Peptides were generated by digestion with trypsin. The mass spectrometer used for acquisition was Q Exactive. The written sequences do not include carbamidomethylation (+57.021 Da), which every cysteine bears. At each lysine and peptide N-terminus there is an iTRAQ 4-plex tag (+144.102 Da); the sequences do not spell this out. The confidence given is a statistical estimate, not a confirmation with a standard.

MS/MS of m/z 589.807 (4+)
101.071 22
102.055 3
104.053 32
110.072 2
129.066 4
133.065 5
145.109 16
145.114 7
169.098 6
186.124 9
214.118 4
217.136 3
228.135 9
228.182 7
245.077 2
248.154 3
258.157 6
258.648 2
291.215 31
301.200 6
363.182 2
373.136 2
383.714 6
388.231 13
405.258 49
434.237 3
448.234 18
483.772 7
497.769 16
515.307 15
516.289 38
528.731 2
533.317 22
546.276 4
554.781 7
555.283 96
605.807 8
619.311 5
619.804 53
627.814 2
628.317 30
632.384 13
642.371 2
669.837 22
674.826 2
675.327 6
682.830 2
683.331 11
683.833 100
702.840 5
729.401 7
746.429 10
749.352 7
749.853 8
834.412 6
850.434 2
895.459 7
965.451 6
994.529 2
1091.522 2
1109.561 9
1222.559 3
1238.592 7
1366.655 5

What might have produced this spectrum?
{"MSMKEVDEQMLNVQNK": "99%"}

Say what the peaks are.
imm Q 101.071, imm E 102.055, imm M 104.053, tag ion 145.109, internal-NV-CO 186.124, internal-NV 214.118, internal-LN 228.135, internal-DE 245.077, a1 248.154, y3-NH3²⁺ 258.648, y1 291.215, b2 363.182, internal-DEQ 373.136, b4²⁺ 383.714, y2-NH3 388.231, y2 405.258, b5²⁺ 448.234, b6²⁺ 497.769, y3-H2O 515.307, y3-NH3 516.289, y3 533.317, b7-H2O²⁺ 546.276, b7²⁺ 555.283, b8²⁺ 619.804, y4 632.384, b9-H2O²⁺ 674.826, b9²⁺ 683.833, y5-NH3 729.401, y5 746.429, b10²⁺ 749.352, b10²⁺ 13C 749.853, b5 895.459, b6 994.529, b7 1109.561, b8 1238.592, b9 1366.655

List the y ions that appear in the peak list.
y1, y2, y3, y4 and y5.